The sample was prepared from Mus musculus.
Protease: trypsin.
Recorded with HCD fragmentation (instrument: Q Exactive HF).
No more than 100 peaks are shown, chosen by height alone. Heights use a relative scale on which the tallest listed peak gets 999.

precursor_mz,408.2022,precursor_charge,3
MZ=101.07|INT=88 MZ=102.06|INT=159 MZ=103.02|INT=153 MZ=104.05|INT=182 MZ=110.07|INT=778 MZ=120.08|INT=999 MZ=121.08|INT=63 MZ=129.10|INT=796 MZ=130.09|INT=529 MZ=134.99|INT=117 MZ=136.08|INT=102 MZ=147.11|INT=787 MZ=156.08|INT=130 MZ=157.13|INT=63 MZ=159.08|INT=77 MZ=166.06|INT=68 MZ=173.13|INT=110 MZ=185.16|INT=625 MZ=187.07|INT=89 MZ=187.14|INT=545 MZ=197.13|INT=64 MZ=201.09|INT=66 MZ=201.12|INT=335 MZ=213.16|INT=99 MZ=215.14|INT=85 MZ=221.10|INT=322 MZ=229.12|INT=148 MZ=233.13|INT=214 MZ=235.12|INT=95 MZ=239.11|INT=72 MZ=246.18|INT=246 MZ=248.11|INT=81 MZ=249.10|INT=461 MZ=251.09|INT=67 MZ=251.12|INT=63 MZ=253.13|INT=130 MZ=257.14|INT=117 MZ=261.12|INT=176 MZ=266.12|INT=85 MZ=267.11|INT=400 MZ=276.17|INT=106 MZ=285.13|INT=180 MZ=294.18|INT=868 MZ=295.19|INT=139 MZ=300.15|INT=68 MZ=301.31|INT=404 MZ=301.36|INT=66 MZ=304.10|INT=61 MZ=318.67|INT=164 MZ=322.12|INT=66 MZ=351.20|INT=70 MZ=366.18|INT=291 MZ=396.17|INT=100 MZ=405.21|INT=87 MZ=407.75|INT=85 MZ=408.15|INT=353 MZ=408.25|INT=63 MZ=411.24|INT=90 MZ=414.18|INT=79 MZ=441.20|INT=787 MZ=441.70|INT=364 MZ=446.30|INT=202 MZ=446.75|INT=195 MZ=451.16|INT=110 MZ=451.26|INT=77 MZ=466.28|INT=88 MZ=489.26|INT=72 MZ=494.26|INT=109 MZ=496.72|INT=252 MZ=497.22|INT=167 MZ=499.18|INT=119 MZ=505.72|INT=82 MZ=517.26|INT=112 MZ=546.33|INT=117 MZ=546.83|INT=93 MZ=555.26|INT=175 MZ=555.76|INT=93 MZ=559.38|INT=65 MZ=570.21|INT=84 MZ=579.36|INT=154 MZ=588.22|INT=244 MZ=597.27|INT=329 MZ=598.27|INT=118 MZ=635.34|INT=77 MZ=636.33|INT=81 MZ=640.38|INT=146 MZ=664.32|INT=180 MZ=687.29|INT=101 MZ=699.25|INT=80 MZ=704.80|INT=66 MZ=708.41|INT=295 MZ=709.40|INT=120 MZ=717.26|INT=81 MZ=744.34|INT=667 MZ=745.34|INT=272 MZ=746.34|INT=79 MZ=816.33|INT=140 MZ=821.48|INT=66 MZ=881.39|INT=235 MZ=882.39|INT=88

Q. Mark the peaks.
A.
102.06  immonium E
110.07  immonium H
120.08  immonium F
121.08  immonium F isotope
129.10  y1-H2O
130.09  y1-NH3
147.11  y1
185.16  a2
201.09  internal AE
201.12  internal VE-CO
213.16  b2
229.12  internal VE
239.11  internal EH-CO
249.10  internal EH-H2O
251.09  internal FC
257.14  internal HF-CO
267.11  internal EH
276.17  y2-H2O
285.13  internal HF
294.18  y2
295.19  y2 isotope
304.10  internal CAE
322.12  internal FCA
366.18  internal VEH
396.17  internal EHF-H2O
405.21  y3-H2O
414.18  internal EHF
441.20  y7++
441.70  y7++ isotope
451.16  internal FCAE
494.26  y4
496.72  y8-H2O++
497.22  y8-H2O++ isotope
505.72  y8++
555.26  y9++
555.76  y9++ isotope
597.27  y5
598.27  y5 isotope
744.34  y6
745.34  y6 isotope
881.39  y7

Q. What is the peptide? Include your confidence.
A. LVEHFCAEFK - 99%
Probably co-isolated: MGRTAFLTVVK, 3+, precursor 408.24. Ions: y2 246.18, y4 446.30, b5 517.26, y5 559.38, b6 664.32